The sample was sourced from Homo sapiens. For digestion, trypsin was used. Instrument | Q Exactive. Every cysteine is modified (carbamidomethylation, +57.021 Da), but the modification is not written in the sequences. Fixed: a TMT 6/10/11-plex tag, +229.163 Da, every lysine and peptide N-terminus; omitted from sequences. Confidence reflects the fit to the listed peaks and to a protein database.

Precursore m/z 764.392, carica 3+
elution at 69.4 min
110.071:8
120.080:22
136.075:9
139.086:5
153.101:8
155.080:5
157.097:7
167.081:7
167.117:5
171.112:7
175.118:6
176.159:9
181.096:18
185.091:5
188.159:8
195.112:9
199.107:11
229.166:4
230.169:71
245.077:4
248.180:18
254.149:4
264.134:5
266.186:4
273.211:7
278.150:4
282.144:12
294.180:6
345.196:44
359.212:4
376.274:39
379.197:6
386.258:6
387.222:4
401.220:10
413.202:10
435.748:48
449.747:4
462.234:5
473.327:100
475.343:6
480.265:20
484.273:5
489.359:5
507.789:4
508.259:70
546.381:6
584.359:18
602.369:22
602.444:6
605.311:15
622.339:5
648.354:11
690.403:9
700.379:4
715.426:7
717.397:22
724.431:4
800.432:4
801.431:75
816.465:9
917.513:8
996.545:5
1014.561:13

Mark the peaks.
376.274 (y1+) | 473.327 (y2+) | 602.369 (y3+) | 717.397 (y4+) | 816.465 (y5+) | 917.513 (y6+) | 1014.561 (y7+) | 507.789 (y7++) | 648.354 (y10++) | 345.196 (b1+) | 508.259 (b2+) | 605.311 (b3+) | 584.359 (y3-H2O+) | 996.545 (y7-H2O+) | 700.379 (b4-H2O+) | 801.431 (b5-H3PO4+) | 480.265 (a2+) | 157.097 (int. PS-CO) | 167.081 (int. PS-H2O) | 167.117 (int. PP-CO) | 171.112 (int. PT-CO) | 181.096 (int. PT-H2O) | 185.091 (int. PS) | 195.112 (int. PP) | 199.107 (int. PT) | 245.077 (int. DE) | 264.134 (int. PPS-H2O) | 282.144 (int. PPS) | 379.197 (int. PPPS) | 413.202 (int. PTVD) | 136.075 (imm Y) | 230.169 (intact tag)

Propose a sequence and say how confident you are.
1. DYPLT(ph)PPPSPTVDEPK, 99%

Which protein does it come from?
Intermembrane lipid transfer protein VPS13D (VPS13D, Q5THJ4), residues 1757 to 1772.

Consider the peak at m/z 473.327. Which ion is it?
The signal at m/z 473.327 is annotated y2+: the last 2 residues (PK), charge 1+.

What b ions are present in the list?
b1, b2 and b3.